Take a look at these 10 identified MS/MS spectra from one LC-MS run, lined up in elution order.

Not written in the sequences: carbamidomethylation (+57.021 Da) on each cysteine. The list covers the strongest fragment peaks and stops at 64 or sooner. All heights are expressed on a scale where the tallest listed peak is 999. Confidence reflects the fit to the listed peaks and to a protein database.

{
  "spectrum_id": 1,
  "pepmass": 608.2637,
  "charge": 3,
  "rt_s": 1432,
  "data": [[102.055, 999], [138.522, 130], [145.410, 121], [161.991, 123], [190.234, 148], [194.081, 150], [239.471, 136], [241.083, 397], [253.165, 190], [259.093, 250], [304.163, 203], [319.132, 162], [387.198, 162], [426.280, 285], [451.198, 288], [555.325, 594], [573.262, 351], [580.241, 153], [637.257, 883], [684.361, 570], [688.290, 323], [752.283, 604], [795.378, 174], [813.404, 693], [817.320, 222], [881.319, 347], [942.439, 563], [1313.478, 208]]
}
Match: IRGVEEEEEDGEM[+15.9949]RE, probability 99%
Precursor mass error: +0.3 ppm; Bonds covered: 10 of 14; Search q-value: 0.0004; Order not fixed by the main ion series: I1-V4, R14-E15
Peak assignments: imm(E) at 102.055, int EE-H2O at 241.083, b2-NH3 at 253.165, int EE at 259.093, y2 at 304.163, y5++ at 319.132, y3-CH4SO at 387.198, b4 at 426.280, y3 at 451.198, b5 at 555.325, y5-CH4SO at 573.262, y4 at 580.241, y5 at 637.257, b6 at 684.361, y6-CH4SO at 688.290, y6 at 752.283, b7 at 813.404, y7 at 881.319, b8 at 942.439

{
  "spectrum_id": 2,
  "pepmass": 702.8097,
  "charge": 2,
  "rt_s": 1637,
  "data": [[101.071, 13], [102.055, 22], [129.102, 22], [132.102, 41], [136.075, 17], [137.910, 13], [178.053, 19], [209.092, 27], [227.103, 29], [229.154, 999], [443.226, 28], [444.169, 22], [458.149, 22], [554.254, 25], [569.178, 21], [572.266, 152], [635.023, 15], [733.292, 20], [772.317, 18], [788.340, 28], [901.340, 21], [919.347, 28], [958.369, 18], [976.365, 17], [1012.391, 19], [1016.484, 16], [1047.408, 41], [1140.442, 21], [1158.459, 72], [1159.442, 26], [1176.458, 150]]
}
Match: EGSDSEKGEGAEPL, probability 90%
Precursor mass error: -0.3 ppm; Bonds covered: 7 of 13; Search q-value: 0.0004; Order not fixed by the main ion series: E1-D4, S5-K7, G8-E9
Peak assignments: a1 at 102.055, y1 at 132.102, int EP-H2O at 209.092, int EP at 227.103, y2 at 229.154, b5-H2O at 458.149, b7 at 733.292, b8-H2O at 772.317, b9-H2O at 901.340, b9 at 919.347, b10-H2O at 958.369, b10 at 976.365, y10 at 1016.484, b11 at 1047.408, b12-H2O at 1158.459, b12-NH3 at 1159.442, b12 at 1176.458

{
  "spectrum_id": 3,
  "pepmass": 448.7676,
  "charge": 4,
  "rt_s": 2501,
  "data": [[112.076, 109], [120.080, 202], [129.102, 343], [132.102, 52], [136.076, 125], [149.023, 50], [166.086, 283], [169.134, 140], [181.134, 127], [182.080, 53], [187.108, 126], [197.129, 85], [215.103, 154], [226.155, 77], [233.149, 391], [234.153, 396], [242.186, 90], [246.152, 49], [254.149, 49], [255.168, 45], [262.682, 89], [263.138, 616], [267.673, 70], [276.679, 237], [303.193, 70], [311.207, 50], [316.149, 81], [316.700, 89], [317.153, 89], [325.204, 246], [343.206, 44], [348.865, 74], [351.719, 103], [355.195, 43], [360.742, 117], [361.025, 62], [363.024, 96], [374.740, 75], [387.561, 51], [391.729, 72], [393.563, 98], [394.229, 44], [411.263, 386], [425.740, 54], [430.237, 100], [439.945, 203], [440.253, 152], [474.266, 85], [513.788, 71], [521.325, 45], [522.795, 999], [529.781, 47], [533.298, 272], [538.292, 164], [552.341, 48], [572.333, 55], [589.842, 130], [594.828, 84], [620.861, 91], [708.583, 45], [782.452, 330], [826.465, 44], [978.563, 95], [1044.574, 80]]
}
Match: KKTPPPVPPRTTTKPF, probability 99%
Precursor mass error: +0.3 ppm; Bonds covered: 8 of 15; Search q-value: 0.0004; Order not fixed by the main ion series: T3-P5, R10-K14
Peak assignments: imm(F) at 120.080, b2++ at 129.102, y1 at 166.086, int PV-CO at 169.134, int PV at 197.129, int KP at 226.155, y2 at 263.138, b5-H2O++ at 267.673, b5++ at 276.679, b6++ at 325.204, y9+++ at 348.865, b7++ at 374.740, y7++ at 425.740, y8++ at 474.266, y9-H2O++ at 513.788, y9++ at 522.795, b5 at 552.341, y10++ at 572.333, y11++ at 620.861, y9 at 1044.574

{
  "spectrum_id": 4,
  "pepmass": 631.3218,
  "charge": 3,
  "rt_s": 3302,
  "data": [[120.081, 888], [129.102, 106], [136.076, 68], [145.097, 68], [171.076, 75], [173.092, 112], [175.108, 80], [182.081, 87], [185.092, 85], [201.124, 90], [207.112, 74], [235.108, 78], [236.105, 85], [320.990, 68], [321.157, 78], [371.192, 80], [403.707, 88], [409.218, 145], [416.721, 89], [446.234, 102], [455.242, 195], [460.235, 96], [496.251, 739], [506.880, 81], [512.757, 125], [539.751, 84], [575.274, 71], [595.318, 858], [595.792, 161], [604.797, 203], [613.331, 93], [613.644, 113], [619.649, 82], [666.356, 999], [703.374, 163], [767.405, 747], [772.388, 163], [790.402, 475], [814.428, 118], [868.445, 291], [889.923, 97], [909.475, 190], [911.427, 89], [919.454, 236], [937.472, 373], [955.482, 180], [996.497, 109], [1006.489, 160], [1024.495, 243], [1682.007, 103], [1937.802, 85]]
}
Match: ISTRSSASFSTTAVSARY, probability 99%
Precursor mass error: +0.0 ppm; Bonds covered: 12 of 17; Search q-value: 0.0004; Order not fixed by the main ion series: T3-A7, A16-R17
Peak assignments: imm(F) at 120.081, imm(Y) at 136.076, int TA-CO at 145.097, int TA at 173.092, y1 at 182.081, b2 at 201.124, int SF-CO at 207.112, int SF at 235.108, y2-NH3 at 321.157, y3 at 409.218, b9-H2O++ at 460.235, y4 at 496.251, b10++ at 512.757, y5 at 595.318, b12-H2O++ at 604.797, y6 at 666.356, b7 at 703.374, y7 at 767.405, b8-H2O at 772.388, b8 at 790.402, y8 at 868.445, y17++ at 889.923, a9 at 909.475, b9-H2O at 919.454, b9 at 937.472, y9 at 955.482, b10-H2O at 1006.489, b10 at 1024.495

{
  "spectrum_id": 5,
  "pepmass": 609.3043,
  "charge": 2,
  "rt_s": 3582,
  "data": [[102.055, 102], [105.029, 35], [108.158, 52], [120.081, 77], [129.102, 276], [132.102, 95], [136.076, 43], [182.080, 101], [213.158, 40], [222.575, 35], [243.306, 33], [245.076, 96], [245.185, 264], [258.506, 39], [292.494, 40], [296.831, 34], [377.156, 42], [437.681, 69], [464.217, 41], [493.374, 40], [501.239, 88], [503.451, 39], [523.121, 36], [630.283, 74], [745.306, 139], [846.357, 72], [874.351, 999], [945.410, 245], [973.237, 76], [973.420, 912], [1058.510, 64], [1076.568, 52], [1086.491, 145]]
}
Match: RSEQEDEVLL, probability 99%
Precursor mass error: +0.4 ppm; Bonds covered: 6 of 9; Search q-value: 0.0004; Order not fixed by the main ion series: R1-Q4
Peak assignments: imm(E) at 102.055, y1 at 132.102, int VL at 213.158, int ED at 245.076, y2 at 245.185, b7++ at 437.681, b4 at 501.239, b5 at 630.283, b6 at 745.306, a7 at 846.357, b7 at 874.351, b8 at 973.420

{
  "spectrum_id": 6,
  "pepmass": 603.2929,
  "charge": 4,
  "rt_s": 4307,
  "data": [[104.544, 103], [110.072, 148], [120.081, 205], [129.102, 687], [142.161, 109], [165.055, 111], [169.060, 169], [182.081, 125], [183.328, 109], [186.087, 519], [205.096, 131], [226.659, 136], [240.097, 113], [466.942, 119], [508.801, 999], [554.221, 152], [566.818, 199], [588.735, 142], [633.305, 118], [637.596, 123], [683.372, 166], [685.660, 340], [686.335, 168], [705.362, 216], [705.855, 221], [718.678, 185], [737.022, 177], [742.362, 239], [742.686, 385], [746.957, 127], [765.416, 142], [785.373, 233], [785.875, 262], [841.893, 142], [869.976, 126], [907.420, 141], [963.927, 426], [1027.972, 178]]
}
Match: GQAVKNDQCYDDIRVSRVTW, probability 90%
Precursor mass error: -2.9 ppm; Bonds covered: 8 of 19; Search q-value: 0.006; Order not fixed by the main ion series: G1-Q2, N6-Q8, Y10-D12, I13-T19
Peak assignments: b2-NH3 at 169.060, b2 at 186.087, y1 at 205.096, b3-NH3 at 240.097, y8++ at 508.801, y16+++ at 685.660, y11++ at 705.362, y17+++ at 718.678, y18+++ at 742.362, y12++ at 785.373, y12++ iso1 at 785.875, y15++ at 963.927, y16++ at 1027.972

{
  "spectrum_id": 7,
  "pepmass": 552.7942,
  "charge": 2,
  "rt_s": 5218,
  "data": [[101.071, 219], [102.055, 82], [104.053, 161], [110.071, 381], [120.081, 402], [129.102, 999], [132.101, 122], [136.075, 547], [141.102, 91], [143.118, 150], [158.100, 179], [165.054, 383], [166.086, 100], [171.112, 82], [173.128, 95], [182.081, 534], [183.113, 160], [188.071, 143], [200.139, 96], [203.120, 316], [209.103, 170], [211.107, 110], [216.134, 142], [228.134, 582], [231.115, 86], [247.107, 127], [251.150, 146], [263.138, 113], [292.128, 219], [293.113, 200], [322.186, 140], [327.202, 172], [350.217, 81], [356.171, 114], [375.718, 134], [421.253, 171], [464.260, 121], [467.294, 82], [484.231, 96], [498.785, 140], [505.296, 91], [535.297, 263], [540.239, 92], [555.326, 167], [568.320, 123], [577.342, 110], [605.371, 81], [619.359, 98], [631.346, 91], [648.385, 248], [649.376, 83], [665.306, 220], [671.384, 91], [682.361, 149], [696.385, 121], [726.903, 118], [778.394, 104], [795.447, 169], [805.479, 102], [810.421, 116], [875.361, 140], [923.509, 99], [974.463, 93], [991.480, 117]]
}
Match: INVIHAFQY, probability 99%
Precursor mass error: -2.3 ppm; Bonds covered: 8 of 8; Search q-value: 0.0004; Order not fixed by the main ion series: none
Peak assignments: imm(Q) at 101.071, imm(H) at 110.071, imm(F) at 120.081, imm(Y) at 136.075, y1 at 182.081, a2 at 200.139, b2-NH3 at 211.107, b2 at 228.134, y2-H2O at 292.128, y2-NH3 at 293.113, int IHA at 322.186, b3 at 327.202, int VIH at 350.217, int HAF at 356.171, int VIHA at 421.253, int NVIH at 464.260, int HAFQ at 484.231, b5 at 577.342, b6-NH3 at 631.346, b6 at 648.385, y5 at 665.306, y6 at 778.394, b7 at 795.447, b8 at 923.509, y8-NH3 at 974.463, y8 at 991.480

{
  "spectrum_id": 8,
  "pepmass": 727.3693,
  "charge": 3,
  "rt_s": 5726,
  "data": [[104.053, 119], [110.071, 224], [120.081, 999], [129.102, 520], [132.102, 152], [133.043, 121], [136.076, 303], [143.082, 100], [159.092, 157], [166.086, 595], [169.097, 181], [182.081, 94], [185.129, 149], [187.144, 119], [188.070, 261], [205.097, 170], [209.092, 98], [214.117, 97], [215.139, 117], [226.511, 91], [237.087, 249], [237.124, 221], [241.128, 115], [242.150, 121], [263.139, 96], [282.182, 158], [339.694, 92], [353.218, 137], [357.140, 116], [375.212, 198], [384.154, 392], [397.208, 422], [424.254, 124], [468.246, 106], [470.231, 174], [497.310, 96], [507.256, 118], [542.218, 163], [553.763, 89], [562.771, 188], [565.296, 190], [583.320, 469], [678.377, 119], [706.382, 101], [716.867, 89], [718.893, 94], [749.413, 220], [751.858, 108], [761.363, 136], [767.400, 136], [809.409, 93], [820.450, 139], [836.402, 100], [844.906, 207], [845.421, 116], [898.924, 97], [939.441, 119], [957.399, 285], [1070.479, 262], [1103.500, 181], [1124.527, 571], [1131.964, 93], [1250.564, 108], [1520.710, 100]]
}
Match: TRPDLPSGDGQPALDPAIAAAF, probability 90%
Precursor mass error: -2.2 ppm; Bonds covered: 10 of 21; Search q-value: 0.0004; Order not fixed by the main ion series: T1-D4, P6-S7, G8-D9, G10-Q11, P12-D15, I18-A20
Peak assignments: imm(F) at 120.081, y1 at 166.086, int AAA at 214.117, y2 at 237.124, b2-NH3 at 241.128, int PAL at 282.182, int PAIA at 353.218, int PSGD at 357.140, int PALD at 397.208, int PAIAA at 424.254, b4 at 470.231, int PSGDGQ at 542.218, b11-H2O++ at 553.763, b11++ at 562.771, b5-H2O at 565.296, b5 at 583.320, b15-H2O++ at 751.858, b7 at 767.400, b16++ at 809.409, b17-NH3++ at 836.402, b17++ at 844.906, b9 at 939.441, b11 at 1124.527, b15 at 1520.710

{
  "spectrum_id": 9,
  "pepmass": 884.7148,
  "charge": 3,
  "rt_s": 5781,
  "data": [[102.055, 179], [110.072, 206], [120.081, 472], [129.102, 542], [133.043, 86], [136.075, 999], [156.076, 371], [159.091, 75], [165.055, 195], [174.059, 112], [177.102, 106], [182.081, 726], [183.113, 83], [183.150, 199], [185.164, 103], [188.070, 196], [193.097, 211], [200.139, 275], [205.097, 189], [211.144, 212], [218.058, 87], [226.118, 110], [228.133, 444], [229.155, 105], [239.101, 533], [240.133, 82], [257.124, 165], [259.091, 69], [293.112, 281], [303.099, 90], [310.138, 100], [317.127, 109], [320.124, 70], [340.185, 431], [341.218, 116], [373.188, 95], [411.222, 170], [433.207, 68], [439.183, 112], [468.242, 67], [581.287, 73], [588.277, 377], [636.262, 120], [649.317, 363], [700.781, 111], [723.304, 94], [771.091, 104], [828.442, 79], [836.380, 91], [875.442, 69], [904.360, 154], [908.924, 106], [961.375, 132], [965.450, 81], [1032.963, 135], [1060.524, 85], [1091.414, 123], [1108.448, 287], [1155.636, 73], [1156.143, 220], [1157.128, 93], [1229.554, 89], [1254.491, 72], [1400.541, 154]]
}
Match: VICCEGNAGFYEVGCVSTPLEAGY, probability 90%
Precursor mass error: -4.4 ppm; Bonds covered: 10 of 23; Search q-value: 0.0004; Order not fixed by the main ion series: V1-C3, C4-A8, Y11-E12, V13-T18, P19-L20
Peak assignments: imm(E) at 102.055, imm(F) at 120.081, imm(C(cam)) at 133.043, imm(Y) at 136.075, y1 at 182.081, a2 at 185.164, y2 at 239.101, y3 at 310.138, int VGC at 317.127, int PLE at 340.185, b3 at 373.188, int PLEA at 411.222, y4 at 439.183, int PLEAG at 468.242, y6 at 649.317, b8 at 904.360, b9 at 961.375, b10-NH3 at 1091.414, b10 at 1108.448, b11-NH3 at 1254.491, b12 at 1400.541

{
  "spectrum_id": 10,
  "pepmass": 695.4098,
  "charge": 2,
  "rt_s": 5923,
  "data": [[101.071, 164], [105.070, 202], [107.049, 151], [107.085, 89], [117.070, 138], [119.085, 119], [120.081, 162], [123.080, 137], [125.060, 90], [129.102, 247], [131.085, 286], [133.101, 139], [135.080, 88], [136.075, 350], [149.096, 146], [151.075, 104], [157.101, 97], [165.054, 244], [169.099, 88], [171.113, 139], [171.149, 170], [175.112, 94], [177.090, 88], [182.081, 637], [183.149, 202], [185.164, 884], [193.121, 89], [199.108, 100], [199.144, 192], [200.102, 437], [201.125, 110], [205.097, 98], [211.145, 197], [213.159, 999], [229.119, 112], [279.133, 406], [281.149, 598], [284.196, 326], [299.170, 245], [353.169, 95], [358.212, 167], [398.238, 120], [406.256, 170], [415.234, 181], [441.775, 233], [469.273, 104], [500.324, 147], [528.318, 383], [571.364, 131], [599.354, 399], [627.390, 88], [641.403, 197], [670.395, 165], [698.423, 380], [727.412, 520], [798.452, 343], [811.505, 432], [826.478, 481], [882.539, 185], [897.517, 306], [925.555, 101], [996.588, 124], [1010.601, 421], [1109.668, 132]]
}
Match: VIAPLFGIAQVVY, probability 99%
Precursor mass error: -1.2 ppm; Bonds covered: 9 of 12; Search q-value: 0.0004; Order not fixed by the main ion series: V1-I2, P4-F6
Peak assignments: imm(Q) at 101.071, imm(F) at 120.081, imm(Y) at 136.075, y1 at 182.081, a2 at 185.164, b2 at 213.159, y2 at 281.149, b3 at 284.196, int AQV at 299.170, int PLF at 358.212, int AQVV at 398.238, int PLFG at 415.234, int PLFGI at 528.318, int PLFGIA at 599.354, b6 at 641.403, b7 at 698.423, b8 at 811.505, b9 at 882.539, b10 at 1010.601, b11 at 1109.668

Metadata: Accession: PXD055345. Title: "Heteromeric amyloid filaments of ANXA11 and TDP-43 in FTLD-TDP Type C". In terms of species, the sample is from Homo sapiens. Digestion enzyme: chymotrypsin. Recorded with HCD fragmentation (instrument: Q Exactive Plus).